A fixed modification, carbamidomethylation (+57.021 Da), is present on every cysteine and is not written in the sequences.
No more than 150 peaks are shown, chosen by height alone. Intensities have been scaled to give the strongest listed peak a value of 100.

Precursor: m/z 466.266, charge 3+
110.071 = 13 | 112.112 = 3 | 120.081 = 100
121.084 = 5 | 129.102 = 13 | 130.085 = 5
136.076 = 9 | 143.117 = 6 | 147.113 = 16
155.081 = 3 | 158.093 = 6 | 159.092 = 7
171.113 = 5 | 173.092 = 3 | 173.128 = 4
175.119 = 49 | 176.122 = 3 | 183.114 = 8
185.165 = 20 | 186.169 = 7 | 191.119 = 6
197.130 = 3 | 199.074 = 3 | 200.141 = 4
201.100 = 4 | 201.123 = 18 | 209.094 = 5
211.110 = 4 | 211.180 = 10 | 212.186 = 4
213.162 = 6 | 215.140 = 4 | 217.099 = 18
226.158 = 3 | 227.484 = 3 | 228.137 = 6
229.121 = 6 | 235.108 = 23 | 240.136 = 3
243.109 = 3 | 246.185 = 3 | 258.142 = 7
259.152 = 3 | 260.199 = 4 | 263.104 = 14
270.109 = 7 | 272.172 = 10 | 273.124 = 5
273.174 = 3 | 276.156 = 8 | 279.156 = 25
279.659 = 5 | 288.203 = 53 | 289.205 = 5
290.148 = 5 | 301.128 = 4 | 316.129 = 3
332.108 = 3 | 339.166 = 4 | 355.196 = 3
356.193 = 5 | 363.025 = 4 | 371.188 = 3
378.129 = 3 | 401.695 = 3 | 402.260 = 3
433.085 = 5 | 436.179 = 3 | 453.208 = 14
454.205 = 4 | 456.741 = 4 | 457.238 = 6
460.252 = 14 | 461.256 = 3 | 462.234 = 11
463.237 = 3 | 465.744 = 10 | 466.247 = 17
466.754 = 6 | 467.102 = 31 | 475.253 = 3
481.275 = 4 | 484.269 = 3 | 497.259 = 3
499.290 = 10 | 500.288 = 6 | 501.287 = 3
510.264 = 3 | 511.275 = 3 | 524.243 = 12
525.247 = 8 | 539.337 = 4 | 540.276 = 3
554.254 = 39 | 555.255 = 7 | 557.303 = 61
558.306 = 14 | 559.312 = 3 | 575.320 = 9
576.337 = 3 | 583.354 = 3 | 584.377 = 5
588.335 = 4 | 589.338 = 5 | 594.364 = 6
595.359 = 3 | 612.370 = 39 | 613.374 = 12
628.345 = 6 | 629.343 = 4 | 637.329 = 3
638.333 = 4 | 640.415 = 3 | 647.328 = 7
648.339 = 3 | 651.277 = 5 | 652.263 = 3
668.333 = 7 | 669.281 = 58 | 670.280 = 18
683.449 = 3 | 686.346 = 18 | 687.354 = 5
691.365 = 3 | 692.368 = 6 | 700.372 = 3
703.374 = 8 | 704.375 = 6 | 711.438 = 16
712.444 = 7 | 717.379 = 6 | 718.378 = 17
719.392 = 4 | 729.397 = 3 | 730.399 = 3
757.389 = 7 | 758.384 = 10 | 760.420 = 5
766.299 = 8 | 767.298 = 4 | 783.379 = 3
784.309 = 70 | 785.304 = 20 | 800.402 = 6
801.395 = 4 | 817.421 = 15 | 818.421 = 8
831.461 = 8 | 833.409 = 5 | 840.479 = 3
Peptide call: KPSVSIVEPGDIR (prob. 99%)
Modifications: none | Molecular formula: C61H105N17O20 | Calculated monoisotopic mass: 1395.7722 Da | Share of listed intensity explained: 27% | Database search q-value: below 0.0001 | Residues whose order the peaks leave open: K1-P2, S3-S5, G10-D11
Fragment assignments:
y5 557.303
y2 288.203
y1 175.119
b6 612.370
y5^2 279.156
y6 686.346
b7 711.438
y5 M+1 558.306
y4 460.252
b6 M+1 613.374
b5 499.290
y6-H2O 668.333
int. PGD 270.109
b7 M+1 712.444
b6-H2O 594.364
y1-NH3 158.093
y5^2 M+1 279.659
y2 M+1 289.205
y6 M+1 687.354
a6 584.377
b5-H2O 481.275
y5 M+2 559.312
y4 M+1 461.256
a7 683.449
b8 840.479
y9-H2O^2 484.269
y5-NH3 540.276
b2 226.158
y1 M+1 176.122

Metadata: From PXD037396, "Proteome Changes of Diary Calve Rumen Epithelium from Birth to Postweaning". Taxon: Bos taurus. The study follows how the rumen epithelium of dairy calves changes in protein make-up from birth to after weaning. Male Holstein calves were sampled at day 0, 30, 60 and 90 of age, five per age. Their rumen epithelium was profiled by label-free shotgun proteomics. Sample conditions: strain: Holstein; material: rumen epithelium. The protease used was trypsin. Recorded with HCD fragmentation (instrument: Q Exactive HF).